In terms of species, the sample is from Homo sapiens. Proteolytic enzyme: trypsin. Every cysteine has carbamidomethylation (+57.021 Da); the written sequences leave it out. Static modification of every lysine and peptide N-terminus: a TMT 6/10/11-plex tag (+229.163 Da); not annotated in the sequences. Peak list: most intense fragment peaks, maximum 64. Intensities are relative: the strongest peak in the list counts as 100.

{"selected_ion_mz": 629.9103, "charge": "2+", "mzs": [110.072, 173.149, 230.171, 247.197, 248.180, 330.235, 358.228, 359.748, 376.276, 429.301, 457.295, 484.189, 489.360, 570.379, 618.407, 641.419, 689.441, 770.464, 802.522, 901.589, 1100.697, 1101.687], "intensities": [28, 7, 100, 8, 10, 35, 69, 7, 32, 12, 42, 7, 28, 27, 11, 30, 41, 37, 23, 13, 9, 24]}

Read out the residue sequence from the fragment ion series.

Precursor (2+) at m/z 629.9103: neutral mass 1257.806 Da.

y-ion series, C-terminus onward, starting at 19.018 (water plus a proton):
y1 376.276: +357.258 = K(+229.16)
y2 489.360: +113.084 = L/I
y3 618.407: +129.047 = E
y4 689.441: +71.034 = A
y5 802.522: +113.081 = L/I
y6 901.589: +99.067 = V
Taking the last y ion from MH+ leaves 357.22 = Q with the terminal +229.16

For the b series, read from the N-terminus and start from a proton (1.007):
b1 358.228: +357.221 = Q with the terminal +229.16
b2 457.295: +99.067 = V
b3 570.379: +113.084 = L/I
b4 641.419: +71.040 = A
b5 770.464: +129.045 = E
Last b ion to whole peptide (MH+, less water): 470.34 = possibly K(+229.16) + L/I (order not shown)

The spectrum matches QVLAELK, whose calculated mass is 1257.806 Da. These steps cannot tell L from I.

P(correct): 99%
Assignments: 376.28 y1 +K | 489.36 y2 +L | 618.41 y3 +E | 689.44 y4 +A | 802.52 y5 +L | 901.59 y6 +V | 358.23 b1 +Q | 457.30 b2 +V | 570.38 b3 +L | 641.42 b4 +A | 770.46 b5 +E | 330.24 a1 | 429.30 a2 | 230.17 intact tag